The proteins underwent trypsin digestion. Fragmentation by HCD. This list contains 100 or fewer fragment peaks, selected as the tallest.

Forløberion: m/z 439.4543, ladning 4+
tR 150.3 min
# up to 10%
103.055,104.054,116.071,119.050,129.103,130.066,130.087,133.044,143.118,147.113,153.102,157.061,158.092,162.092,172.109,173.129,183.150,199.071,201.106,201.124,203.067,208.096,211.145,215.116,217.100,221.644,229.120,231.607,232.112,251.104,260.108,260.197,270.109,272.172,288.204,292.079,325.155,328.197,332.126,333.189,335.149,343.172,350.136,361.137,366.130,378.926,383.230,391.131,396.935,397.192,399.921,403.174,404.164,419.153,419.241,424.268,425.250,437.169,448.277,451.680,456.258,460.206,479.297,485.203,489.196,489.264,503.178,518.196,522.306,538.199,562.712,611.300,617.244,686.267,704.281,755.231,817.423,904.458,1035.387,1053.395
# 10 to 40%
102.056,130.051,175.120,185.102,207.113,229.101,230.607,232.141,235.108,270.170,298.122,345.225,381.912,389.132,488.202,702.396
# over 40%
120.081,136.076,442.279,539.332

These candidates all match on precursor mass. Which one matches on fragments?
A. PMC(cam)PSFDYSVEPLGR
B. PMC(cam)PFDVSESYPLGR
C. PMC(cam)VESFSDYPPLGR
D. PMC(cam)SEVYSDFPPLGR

C: PMC(cam)VESFSDYPPLGR. Match counts for b and y ions: 7 for A, 7 for B, 15 for C and 10 for D.

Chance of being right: 99%
Peak identities: 175.120 y1, 232.141 y2, 345.225 y3, 442.279 y4, 221.644 y4++, 539.332 y5, 270.170 y5++, 702.396 y6, 817.423 y7, 904.458 y8, 229.101 b2, 389.132 b3, 488.202 b4, 617.244 b5, 704.281 b6, 158.092 y1-NH3, 215.116 y2-NH3, 328.197 y3-NH3, 424.268 y4-H2O, 425.250 y4-NH3, 522.306 y5-NH3, 686.267 b6-H2O, 1035.387 b9-H2O, 201.106 a2, 361.137 a3, 460.206 a4, 183.150 int(PL-CO), 201.124 int(VE-CO), 203.067 int(SD), 207.113 int(SF-CO), 211.145 int(PL), 217.100 int(SF-H2O), 229.120 int(VE), 232.112 int(C(cam)V-CO), 235.108 int(SF), 260.108 int(C(cam)V), 292.079 int(MC(cam)), 332.126 int(FSD-H2O), 350.136 int(FSD), 366.130 int(SDY), 437.169 int(SFSD), 102.056 imm(E), 104.054 imm(M), 120.081 imm(F), 133.044 imm(C(cam)), 136.076 imm(Y)